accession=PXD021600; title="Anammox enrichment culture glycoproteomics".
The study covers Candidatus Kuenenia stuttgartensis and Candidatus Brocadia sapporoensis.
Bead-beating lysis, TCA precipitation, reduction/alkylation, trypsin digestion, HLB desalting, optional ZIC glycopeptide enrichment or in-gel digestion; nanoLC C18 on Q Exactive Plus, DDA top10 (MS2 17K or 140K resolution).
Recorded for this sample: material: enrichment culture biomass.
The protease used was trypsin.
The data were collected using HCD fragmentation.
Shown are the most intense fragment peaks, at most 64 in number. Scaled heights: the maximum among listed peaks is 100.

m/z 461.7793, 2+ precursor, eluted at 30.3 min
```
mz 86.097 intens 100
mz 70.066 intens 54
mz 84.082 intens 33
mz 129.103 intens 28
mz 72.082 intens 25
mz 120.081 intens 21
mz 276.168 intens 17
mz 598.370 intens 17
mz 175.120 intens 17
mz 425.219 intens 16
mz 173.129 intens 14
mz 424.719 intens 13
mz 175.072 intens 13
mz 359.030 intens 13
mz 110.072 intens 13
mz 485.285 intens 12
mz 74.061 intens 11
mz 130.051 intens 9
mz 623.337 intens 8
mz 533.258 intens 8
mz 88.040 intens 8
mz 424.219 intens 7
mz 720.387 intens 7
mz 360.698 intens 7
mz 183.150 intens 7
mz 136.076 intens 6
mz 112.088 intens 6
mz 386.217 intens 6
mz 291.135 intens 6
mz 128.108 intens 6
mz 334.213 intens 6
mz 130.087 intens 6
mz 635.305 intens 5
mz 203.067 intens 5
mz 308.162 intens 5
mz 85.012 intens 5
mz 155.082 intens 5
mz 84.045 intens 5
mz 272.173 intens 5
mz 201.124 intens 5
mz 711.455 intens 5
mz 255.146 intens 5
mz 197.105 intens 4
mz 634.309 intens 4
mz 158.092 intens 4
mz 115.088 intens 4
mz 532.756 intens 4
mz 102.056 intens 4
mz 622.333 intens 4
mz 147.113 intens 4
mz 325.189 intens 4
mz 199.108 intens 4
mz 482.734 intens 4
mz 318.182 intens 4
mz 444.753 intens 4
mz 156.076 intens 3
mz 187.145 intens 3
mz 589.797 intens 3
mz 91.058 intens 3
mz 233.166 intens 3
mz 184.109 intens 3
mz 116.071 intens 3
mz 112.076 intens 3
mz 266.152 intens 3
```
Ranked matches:
1. NPILVNPR - 99%
Molecular formula: C41H71N13O11
Mass error: +4.8 ppm
Explained intensity: 41%
Measured neutral mass: 921.544 Da
Residues the ladder does not order: N1-P2
Peak annotations: 175.120 y1, 272.173 y2, 386.217 y3, 485.285 y4, 598.370 y5, 711.455 y6, 325.189 b3, 158.092 y1-NH3, 255.146 y2-NH3, 308.162 b3-NH3, 184.109 a2, 70.066 imm(P), 72.082 imm(V), 86.097 imm(L/I), 112.088 imm(R-NH3)